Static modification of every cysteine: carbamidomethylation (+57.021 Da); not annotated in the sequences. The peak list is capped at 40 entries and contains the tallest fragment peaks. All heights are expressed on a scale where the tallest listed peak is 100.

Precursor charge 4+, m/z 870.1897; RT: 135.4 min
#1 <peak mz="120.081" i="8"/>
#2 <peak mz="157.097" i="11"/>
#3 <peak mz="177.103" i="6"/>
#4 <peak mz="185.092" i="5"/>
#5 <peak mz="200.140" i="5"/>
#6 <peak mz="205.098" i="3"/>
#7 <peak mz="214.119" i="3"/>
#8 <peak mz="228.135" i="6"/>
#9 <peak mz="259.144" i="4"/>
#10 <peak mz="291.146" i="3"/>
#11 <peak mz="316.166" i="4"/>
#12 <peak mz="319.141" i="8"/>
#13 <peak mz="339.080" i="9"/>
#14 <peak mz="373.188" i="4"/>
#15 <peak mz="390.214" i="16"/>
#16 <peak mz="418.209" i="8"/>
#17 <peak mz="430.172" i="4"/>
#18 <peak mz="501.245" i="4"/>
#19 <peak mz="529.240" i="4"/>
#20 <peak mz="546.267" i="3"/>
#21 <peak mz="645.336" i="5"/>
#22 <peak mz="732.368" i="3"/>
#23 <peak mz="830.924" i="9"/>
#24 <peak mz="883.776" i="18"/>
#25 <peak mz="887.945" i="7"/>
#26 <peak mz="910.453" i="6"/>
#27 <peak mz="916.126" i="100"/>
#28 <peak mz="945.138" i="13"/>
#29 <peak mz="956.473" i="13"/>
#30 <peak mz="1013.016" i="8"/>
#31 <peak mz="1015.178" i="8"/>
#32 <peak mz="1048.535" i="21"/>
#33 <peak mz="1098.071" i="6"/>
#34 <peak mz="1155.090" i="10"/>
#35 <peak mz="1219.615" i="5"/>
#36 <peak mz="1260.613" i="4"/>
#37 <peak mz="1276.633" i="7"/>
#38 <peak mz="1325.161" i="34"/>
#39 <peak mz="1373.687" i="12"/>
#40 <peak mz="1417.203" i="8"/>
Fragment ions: 120.081 [imm(F)], 157.097 [internal GV], 177.103 [a2], 185.092 [internal SP], 200.140 [internal VQ-CO], 205.098 [b2], 214.119 [internal NV], 228.135 [internal VQ], 291.146 [a4], 319.141 [b4], 390.214 [a5], 418.209 [b5], 529.240 [b6-NH3], 546.267 [b6], 645.336 [b7], 732.368 [b8], 830.924 [y12(2+)], 883.776 [y21(3+)], 887.945 [y13(2+)], 916.126 [y22(3+)], 945.138 [y23(3+)], 956.473 [y14(2+)], 1013.016 [y15(2+)], 1048.535 [y16(2+)], 1098.071 [y17(2+)], 1155.090 [y18(2+)], 1219.615 [y19(2+)], 1260.613 [y9], 1276.633 [y20(2+)], 1325.161 [y21(2+)], 1373.687 [y22(2+)], 1417.203 [y23(2+)]
Suggested sequence: GFGGVQVSPPNENVAIHNPFRPWWERYQPV (almost certain, 99%)
Chemical formula: C162H229N45O42

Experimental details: In terms of species, the sample is from Homo sapiens. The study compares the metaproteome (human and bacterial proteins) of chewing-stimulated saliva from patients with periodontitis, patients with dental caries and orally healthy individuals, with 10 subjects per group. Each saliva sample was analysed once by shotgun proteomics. The sample: material: stimulated saliva; extract: LysC and trypsin digest; method: nano-LC C18 reversed phase, Q Exactive HF, top12 DDA HCD. MS/MS fragmentation: HCD.